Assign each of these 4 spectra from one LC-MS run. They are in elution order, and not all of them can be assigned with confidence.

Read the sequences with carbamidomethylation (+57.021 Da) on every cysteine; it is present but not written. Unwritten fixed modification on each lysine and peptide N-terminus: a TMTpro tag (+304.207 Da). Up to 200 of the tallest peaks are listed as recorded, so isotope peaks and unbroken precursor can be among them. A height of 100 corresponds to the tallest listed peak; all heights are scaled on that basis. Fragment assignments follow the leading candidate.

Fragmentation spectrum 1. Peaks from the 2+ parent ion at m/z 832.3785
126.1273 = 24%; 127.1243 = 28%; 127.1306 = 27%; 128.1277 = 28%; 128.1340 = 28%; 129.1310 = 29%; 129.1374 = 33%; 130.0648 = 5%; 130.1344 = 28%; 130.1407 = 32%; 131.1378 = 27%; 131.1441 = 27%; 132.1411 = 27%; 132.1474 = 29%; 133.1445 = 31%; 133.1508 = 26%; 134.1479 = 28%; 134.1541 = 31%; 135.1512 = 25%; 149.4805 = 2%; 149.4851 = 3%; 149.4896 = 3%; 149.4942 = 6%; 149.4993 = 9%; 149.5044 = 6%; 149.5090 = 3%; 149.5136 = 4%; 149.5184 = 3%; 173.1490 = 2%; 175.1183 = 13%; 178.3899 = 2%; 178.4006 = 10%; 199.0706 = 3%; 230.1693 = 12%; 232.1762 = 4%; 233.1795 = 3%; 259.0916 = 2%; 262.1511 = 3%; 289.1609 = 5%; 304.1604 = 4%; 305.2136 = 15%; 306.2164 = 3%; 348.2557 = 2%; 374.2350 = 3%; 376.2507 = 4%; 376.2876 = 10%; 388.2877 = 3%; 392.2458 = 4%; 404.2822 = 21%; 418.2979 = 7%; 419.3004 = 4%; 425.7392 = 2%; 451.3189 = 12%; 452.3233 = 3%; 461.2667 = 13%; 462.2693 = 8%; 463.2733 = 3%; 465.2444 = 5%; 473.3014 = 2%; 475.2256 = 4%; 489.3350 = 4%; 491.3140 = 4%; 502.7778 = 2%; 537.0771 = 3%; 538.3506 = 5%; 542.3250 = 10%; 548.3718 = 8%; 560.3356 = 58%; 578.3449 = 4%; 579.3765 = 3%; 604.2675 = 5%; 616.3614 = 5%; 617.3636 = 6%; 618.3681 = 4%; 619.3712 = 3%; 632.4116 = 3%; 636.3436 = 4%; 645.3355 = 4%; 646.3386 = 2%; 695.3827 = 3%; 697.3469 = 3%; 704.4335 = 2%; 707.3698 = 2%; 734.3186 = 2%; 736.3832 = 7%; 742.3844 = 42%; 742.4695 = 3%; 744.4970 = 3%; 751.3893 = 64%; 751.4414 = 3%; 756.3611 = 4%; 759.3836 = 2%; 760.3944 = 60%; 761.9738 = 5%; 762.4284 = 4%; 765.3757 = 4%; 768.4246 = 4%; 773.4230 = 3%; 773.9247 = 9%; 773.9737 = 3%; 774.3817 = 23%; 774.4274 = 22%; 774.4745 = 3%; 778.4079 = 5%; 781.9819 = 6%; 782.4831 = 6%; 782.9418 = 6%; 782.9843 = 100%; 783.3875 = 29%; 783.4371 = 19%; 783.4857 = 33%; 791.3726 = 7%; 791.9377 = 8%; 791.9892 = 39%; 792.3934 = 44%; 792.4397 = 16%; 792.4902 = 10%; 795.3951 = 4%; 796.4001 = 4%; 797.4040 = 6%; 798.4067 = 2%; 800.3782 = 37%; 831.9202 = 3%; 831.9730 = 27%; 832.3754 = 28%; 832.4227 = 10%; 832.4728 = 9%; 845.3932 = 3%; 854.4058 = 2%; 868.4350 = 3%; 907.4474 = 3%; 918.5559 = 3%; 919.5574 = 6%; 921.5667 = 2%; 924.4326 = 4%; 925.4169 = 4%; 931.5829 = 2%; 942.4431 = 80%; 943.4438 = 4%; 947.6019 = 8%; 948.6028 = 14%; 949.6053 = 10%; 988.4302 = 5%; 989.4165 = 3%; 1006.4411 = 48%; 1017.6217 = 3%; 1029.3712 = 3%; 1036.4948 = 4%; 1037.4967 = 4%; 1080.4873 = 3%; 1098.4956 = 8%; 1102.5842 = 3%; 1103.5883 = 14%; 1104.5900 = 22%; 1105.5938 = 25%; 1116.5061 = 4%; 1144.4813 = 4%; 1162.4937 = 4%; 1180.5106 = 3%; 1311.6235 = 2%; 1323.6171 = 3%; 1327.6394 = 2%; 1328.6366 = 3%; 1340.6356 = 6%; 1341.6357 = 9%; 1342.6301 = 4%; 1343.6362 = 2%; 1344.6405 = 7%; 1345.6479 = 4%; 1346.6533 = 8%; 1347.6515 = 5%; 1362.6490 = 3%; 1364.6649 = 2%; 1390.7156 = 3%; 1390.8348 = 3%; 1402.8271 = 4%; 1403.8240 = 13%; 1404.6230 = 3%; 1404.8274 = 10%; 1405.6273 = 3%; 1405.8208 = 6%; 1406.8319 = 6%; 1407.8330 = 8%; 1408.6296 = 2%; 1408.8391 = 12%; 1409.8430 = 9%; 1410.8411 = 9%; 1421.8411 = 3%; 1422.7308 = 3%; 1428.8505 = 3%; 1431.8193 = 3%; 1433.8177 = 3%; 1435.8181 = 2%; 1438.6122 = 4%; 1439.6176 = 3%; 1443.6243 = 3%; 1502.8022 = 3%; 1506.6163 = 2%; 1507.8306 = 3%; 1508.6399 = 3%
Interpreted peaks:
ion	m/z
tag reporter	126.13
tag reporter	127.12
tag reporter	127.13
tag reporter	128.13
tag reporter	128.13
tag reporter	129.13
tag reporter	129.14
tag reporter	130.13
tag reporter	130.14
tag reporter	131.14
tag reporter	131.14
tag reporter	132.14
tag reporter	132.15
tag reporter	133.14
tag reporter	133.15
tag reporter	134.15
tag reporter	134.15
tag reporter	135.15
y1	175.12
y2	262.15
tag ion	305.21
tag ion isotope	306.22
a1	376.29
b1	404.28
b2-H2O	473.30
b2	491.31
b3-H3PO4	560.34
prec-H3PO4++	783.39
prec-CH4SO++	800.38
prec++	832.38
y8-CH4SO	845.39
y9-CH4SO	942.44
y9-CH4SO isotope	943.44
y9-H2O	988.43
y9-NH3	989.42
y9	1006.44
b7	1037.50
y11-H3PO4	1162.49
Hits: {"VSS[+79.9663]PPNAM[+15.9949]MSSR": "45%", "VSS[+79.9663]PPNAMM[+15.9949]SSR": "45%"}
The site of the modification is ambiguous.
Species: Homo sapiens

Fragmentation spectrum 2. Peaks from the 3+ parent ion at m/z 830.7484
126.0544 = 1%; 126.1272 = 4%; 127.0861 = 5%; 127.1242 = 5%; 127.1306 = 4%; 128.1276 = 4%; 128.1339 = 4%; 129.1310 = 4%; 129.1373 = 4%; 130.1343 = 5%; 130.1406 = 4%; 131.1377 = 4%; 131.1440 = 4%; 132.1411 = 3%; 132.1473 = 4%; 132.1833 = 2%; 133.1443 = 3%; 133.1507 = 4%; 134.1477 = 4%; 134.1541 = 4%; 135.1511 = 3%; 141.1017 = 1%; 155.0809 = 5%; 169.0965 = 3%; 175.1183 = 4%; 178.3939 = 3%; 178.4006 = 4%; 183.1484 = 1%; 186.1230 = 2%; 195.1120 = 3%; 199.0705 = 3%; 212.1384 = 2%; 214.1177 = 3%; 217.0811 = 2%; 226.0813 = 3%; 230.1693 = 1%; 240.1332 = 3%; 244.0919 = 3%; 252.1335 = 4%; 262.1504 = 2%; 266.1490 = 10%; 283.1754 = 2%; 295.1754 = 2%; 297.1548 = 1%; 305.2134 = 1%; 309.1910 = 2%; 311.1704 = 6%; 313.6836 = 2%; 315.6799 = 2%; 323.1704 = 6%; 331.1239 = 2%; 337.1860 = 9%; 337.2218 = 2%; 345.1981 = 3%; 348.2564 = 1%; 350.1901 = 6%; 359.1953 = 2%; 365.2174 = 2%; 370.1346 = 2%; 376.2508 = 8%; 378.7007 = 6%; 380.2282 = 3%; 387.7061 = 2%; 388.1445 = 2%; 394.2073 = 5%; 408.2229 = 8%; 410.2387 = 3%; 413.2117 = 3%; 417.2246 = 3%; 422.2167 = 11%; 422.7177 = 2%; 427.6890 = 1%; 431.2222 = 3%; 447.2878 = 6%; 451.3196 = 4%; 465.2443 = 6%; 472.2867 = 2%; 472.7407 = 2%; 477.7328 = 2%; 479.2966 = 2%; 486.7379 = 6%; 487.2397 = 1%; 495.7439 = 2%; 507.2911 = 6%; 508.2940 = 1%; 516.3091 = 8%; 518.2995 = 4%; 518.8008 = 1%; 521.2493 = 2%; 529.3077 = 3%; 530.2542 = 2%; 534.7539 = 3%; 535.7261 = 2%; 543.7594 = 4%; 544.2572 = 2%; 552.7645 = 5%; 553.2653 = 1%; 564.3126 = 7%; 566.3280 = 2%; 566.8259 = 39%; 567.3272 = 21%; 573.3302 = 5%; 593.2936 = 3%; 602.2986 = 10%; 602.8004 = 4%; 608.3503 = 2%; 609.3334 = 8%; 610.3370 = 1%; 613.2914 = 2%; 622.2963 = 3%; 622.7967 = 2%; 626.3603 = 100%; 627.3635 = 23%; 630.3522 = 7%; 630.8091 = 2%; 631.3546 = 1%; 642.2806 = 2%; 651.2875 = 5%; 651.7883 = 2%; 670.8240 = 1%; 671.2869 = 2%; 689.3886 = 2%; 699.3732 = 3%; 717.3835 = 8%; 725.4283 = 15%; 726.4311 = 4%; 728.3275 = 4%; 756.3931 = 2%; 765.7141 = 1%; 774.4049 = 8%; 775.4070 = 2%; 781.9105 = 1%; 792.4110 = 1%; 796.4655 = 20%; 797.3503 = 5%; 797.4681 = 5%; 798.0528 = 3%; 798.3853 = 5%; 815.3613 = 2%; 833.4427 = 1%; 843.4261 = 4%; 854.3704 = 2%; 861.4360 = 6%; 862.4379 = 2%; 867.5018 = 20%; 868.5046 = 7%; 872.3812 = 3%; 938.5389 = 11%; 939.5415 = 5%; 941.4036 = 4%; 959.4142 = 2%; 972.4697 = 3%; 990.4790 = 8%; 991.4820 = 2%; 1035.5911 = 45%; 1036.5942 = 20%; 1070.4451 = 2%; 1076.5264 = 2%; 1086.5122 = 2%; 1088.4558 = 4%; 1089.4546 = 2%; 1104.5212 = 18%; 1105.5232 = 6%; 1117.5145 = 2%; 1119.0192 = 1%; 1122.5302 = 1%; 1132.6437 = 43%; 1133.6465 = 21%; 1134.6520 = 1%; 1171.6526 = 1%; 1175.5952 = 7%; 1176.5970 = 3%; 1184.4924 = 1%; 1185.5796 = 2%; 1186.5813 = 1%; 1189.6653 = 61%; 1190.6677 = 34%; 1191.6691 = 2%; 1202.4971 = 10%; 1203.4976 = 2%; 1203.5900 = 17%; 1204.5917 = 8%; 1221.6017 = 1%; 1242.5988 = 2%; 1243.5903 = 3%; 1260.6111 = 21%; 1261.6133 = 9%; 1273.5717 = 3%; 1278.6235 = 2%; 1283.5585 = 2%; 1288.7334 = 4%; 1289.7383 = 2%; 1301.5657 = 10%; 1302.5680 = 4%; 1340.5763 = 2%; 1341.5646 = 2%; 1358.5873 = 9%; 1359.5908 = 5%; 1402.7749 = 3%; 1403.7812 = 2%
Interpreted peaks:
ion	m/z
tag reporter	126.13
int(GP-CO)	127.09
tag reporter	127.12
tag reporter	127.13
tag reporter	128.13
tag reporter	128.13
tag reporter	129.13
tag reporter	129.14
tag reporter	130.13
tag reporter	130.14
tag reporter	131.14
tag reporter	131.14
tag reporter	132.14
tag reporter	132.15
tag reporter	133.14
tag reporter	133.15
tag reporter	134.15
tag reporter	134.15
tag reporter	135.15
int(PA-CO)	141.10
int(GP)	155.08
int(PA)	169.10
y1	175.12
int(NV-CO)	186.12
int(PP)	195.11
int(SE-H2O)	199.07
int(NV)	214.12
int(SE)	217.08
int(EN-H2O)	226.08
int(PAA)	240.13
int(EN)	244.09
int(GPP)	252.13
y2	262.15
int(PPA)	266.15
tag ion	305.21
int(PAAA)	311.17
y6++	313.68
int(GPPA)	323.17
int(SEN)	331.12
int(PPAA)	337.19
a1	348.26
int(PGPL)	365.22
b1	376.25
int(GSEN)	388.14
int(PPAAA)	408.22
int(PAAAV)	410.24
b2	447.29
y4	472.29
int(PPAAAV)	507.29
int(PPAAAV) isotope	508.29
b3-H3PO4	516.31
y11++	518.30
y11++ isotope	518.80
y5	529.31
y12++	566.83
y12++ isotope	567.33
b4-H3PO4	573.33
y6-H2O	608.35
y6-NH3	609.33
y6-NH3 isotope	610.34
y6	626.36
y6 isotope	627.36
b5-H3PO4	630.35
b5-H3PO4 isotope	631.35
b6-H3PO4	717.38
y7	725.43
y7 isotope	726.43
b5	728.33
b7-H3PO4	774.40
b7-H3PO4 isotope	775.41
y8	796.47
b6-H2O	797.35
y8 isotope	797.47
b6	815.36
b7-H2O	854.37
b8-H3PO4	861.44
b8-H3PO4 isotope	862.44
y9	867.50
y9 isotope	868.50
b7	872.38
y10	938.54
y10 isotope	939.54
b8-H2O	941.40
b8	959.41
b9-H3PO4	990.48
b9-H3PO4 isotope	991.48
y11	1035.59
y11 isotope	1036.59
b9-H2O	1070.45
b9	1088.46
b9 isotope	1089.45
b10-H3PO4	1104.52
b10-H3PO4 isotope	1105.52
y12	1132.64
y12 isotope	1133.65
y12 2nd isotope	1134.65
y13-H2O	1171.65
b10-H2O	1184.49
y13	1189.67
y13 isotope	1190.67
y13 2nd isotope	1191.67
b10	1202.50
b10 isotope	1203.50
b11-H3PO4	1203.59
b11-H3PO4 isotope	1204.59
b12-H3PO4	1260.61
b12-H3PO4 isotope	1261.61
a11	1273.57
b11-H2O	1283.56
y14	1288.73
y14 isotope	1289.74
b11	1301.57
b11 isotope	1302.57
b12-H2O	1340.58
b12	1358.59
b12 isotope	1359.59
y15	1402.77
y15 isotope	1403.78
Hits: {"AAS[+79.9663]GGSGSENVGPPAAAVPGPLSR": "99%"}
Modified residues: phosphorylation on S3; Species: Homo sapiens

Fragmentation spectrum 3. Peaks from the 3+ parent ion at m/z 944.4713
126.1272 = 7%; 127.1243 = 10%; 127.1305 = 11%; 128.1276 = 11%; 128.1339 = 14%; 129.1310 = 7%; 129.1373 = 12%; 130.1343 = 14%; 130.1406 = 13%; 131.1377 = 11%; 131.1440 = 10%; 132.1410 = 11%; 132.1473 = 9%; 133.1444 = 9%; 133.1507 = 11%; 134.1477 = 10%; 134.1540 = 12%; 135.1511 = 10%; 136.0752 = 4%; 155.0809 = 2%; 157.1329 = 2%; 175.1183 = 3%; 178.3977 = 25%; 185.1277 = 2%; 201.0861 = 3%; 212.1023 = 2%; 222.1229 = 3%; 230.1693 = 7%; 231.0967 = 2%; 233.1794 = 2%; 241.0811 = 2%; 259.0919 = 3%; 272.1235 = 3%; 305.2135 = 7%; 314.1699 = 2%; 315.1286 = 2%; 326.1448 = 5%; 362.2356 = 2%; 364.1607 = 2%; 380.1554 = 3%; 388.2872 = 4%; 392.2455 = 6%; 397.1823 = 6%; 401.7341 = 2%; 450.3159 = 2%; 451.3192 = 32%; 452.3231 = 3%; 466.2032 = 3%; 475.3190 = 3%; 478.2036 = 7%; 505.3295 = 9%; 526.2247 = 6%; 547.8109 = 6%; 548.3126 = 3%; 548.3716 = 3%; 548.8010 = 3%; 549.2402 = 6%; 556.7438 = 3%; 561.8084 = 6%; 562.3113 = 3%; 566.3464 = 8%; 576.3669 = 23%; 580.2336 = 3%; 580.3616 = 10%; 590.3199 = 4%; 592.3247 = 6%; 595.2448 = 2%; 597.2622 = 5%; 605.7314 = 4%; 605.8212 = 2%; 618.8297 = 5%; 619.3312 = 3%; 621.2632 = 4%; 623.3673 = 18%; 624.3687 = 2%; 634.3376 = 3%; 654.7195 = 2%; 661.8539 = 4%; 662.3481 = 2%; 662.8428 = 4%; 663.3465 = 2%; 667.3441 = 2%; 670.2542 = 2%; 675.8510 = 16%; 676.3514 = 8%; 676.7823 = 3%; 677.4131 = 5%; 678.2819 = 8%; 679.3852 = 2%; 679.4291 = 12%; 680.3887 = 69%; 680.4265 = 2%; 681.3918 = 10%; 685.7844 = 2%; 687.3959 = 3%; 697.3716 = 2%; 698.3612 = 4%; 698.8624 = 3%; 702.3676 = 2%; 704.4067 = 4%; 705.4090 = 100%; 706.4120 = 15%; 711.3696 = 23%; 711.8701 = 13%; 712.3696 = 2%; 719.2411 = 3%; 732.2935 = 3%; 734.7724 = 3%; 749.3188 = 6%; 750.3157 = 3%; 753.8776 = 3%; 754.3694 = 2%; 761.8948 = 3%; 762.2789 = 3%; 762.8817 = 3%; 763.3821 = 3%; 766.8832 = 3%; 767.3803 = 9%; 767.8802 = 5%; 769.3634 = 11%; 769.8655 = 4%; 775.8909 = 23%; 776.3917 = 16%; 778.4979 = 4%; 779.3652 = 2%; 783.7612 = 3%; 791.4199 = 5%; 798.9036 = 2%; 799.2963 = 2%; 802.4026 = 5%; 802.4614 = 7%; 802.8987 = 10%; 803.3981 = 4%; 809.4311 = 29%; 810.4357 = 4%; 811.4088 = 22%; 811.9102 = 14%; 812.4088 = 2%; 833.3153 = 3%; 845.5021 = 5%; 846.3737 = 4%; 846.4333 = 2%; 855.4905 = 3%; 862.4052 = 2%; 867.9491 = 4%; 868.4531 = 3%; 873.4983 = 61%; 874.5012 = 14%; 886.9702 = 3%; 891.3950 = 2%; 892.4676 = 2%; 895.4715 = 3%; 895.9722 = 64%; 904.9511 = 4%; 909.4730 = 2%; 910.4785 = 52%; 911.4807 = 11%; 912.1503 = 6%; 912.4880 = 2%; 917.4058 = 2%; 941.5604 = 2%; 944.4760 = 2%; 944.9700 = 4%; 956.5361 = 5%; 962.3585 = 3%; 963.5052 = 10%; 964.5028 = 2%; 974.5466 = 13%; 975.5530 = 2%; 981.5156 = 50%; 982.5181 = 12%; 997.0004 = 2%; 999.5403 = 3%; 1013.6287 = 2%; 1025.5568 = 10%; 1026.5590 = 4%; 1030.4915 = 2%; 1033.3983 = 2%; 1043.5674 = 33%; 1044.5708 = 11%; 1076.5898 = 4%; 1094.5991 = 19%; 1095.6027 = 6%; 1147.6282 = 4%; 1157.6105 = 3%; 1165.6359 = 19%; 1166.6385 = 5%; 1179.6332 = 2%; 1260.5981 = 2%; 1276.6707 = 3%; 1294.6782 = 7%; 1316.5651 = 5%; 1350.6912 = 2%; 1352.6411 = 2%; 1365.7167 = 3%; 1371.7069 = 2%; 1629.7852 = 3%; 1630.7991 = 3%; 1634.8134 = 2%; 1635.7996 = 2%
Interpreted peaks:
ion	m/z
tag reporter	126.13
tag reporter	127.12
tag reporter	127.13
tag reporter	128.13
tag reporter	128.13
tag reporter	129.13
tag reporter	129.14
tag reporter	130.13
tag reporter	130.14
tag reporter	131.14
tag reporter	131.14
tag reporter	132.14
tag reporter	132.15
tag reporter	133.14
tag reporter	133.15
tag reporter	134.15
tag reporter	134.15
tag reporter	135.15
int(PG)	155.08
int(LA-CO)	157.13
int(LA)	185.13
int(AE)	201.09
int(PGG)	212.10
int(TE)	231.10
int(AEA)	272.12
tag ion	305.21
int(LAE)	314.17
int(NAE)	315.13
int(PGGN)	326.14
b1	392.25
int(PGGNA)	397.18
y1	451.32
y1 isotope	452.32
b2	505.33
int(PGGNAE)	526.22
a3	548.37
y2	566.35
b3	576.37
y3	623.37
y3 isotope	624.37
a4	677.41
y4	680.39
y4 isotope	681.39
b4-H2O	687.40
b4	705.41
b4 isotope	706.41
y5-H2O	791.42
b5	802.46
y5	809.43
y5 isotope	810.44
a6	845.50
b6-H2O	855.49
b6	873.50
b6 isotope	874.50
y6-H2O	892.47
y6	910.48
y6 isotope	911.48
y6 2nd isotope	912.49
b7-H2O	956.54
y7-H2O	963.51
y7-H2O isotope	964.50
b7	974.55
b7 isotope	975.55
y7	981.52
y7 isotope	982.52
b8-H3PO4	1043.57
b8-H3PO4 isotope	1044.57
y8-H2O	1076.59
y8	1094.60
y8 isotope	1095.60
y9-H2O	1147.63
y9	1165.64
y9 isotope	1166.64
y10-H2O	1276.67
y10	1294.68
b11	1352.64
y11	1365.72
Hits: {"SLAEPATS[+79.9663]PGGNAEALATEGGDK": "99%"}
Modified residues: phosphorylation on S8; Species: Homo sapiens

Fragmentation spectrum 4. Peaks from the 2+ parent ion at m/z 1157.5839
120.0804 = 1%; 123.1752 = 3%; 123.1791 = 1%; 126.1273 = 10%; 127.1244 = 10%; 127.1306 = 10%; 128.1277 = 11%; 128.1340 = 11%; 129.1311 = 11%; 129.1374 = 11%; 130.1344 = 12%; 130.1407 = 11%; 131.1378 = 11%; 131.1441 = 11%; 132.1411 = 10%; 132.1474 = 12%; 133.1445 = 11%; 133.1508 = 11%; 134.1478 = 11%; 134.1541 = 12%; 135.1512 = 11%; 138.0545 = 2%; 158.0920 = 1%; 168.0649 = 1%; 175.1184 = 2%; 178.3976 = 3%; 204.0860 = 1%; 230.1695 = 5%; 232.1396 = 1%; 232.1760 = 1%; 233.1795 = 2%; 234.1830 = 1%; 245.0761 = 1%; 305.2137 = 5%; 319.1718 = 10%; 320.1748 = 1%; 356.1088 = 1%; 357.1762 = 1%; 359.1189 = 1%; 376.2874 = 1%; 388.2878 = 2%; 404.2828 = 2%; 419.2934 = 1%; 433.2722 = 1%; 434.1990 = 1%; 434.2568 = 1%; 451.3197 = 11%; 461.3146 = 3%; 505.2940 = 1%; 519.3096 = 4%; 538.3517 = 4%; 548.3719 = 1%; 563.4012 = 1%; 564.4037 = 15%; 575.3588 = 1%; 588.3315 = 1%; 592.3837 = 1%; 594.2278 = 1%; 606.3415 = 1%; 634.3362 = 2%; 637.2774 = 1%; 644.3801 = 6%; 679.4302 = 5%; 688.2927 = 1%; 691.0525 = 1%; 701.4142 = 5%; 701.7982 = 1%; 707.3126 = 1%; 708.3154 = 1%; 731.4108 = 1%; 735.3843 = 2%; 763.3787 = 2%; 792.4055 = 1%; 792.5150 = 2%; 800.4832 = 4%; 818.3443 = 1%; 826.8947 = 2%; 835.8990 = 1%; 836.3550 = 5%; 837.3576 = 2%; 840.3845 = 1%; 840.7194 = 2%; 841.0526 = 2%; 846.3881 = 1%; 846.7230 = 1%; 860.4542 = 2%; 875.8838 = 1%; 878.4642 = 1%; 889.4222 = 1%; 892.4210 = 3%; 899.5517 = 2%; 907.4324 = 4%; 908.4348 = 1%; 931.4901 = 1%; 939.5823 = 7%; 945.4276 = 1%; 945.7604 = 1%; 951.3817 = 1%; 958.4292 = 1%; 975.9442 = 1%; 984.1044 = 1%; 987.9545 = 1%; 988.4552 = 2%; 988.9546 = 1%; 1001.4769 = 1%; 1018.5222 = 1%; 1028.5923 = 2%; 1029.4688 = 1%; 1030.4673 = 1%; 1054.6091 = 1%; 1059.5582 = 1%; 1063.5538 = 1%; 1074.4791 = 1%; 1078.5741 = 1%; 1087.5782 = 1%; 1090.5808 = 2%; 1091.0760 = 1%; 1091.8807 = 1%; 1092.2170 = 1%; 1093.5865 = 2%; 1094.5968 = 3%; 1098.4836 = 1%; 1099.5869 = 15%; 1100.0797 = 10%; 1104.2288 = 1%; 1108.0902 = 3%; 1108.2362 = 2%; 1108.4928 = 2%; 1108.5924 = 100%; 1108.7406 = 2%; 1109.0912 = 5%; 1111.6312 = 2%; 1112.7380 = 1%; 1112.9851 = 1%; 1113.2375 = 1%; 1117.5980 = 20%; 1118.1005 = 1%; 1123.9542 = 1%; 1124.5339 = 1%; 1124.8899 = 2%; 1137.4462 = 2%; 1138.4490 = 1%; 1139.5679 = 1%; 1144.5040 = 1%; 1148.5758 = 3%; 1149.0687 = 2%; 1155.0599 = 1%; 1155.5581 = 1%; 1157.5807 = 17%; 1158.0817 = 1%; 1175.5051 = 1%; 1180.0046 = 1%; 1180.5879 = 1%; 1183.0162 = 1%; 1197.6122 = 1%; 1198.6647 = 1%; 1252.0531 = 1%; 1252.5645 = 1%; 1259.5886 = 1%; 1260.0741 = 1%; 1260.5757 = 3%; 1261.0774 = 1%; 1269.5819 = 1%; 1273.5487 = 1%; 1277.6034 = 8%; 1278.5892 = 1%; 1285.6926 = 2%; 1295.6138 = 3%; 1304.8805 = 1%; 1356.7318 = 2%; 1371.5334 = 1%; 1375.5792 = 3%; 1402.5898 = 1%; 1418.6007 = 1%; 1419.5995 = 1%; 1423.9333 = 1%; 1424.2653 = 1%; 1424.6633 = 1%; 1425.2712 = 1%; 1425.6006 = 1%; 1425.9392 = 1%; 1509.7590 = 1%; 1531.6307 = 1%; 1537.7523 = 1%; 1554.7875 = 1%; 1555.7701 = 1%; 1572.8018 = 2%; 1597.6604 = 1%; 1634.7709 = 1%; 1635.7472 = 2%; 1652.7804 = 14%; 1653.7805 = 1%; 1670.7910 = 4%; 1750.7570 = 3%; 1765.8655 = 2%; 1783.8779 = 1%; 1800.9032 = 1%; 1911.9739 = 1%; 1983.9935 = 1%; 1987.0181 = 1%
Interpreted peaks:
ion	m/z
imm. F	120.08
tag reporter	126.13
tag reporter	127.12
tag reporter	127.13
tag reporter	128.13
tag reporter	128.13
tag reporter	129.13
tag reporter	129.14
tag reporter	130.13
tag reporter	130.14
tag reporter	131.14
tag reporter	131.14
tag reporter	132.14
tag reporter	132.15
tag reporter	133.14
tag reporter	133.15
tag reporter	134.15
tag reporter	134.15
tag reporter	135.15
tag ion	305.21
y1	451.32
b1	461.31
y2	564.40
b2	575.36
b3-H3PO4	644.38
y3	679.43
b10++	688.29
b4-H3PO4	731.41
y4	792.52
b13-H3PO4++	826.89
b5-H3PO4	860.45
b13++	875.88
b6-H3PO4	931.49
y5	939.58
b5	958.43
a6	1001.48
b7-H3PO4	1018.52
b6	1029.47
b6 isotope	1030.47
y6	1054.61
y7-NH3	1094.60
b7-H2O	1098.48
prec-H3PO4++	1108.59
prec-H3PO4++ isotope	1109.09
y7	1111.63
prec-H2O++	1148.58
prec-H2O++ isotope	1149.07
prec++	1157.58
prec++ isotope	1158.08
y8	1198.66
b10-H3PO4	1277.60
y9	1285.69
y10	1356.73
b10	1375.58
b11-H3PO4	1424.66
b12-H3PO4	1537.75
y12-H2O	1554.79
y12-NH3	1555.77
y12	1572.80
b13-H3PO4	1652.78
b13-H3PO4 isotope	1653.78
b13	1750.76
b14-H3PO4	1765.87
Hits: {"RNS[+79.9663]SEASSGDFLDLK": "99%"}
Modified residues: phosphorylation on S3; Species: Homo sapiens

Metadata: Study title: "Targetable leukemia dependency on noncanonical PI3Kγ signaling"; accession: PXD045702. Source species: Homo sapiens. The study examines the dependency of acute leukemia cells on noncanonical PI3Kγ signaling, including PAK1 as a substrate, and the effects of the PI3Kγ inhibitor eganelisib. These runs are two injections of one TMTpro-18plex multiplexed phosphopeptide-enriched sample, so the conditions are mixed within each run. Conditions of this sample: extract: phosphopeptide enrichment (Fe-NTA). The proteins were cleaved with trypsin. How were the spectra acquired? On Orbitrap Fusion Lumos, using HCD.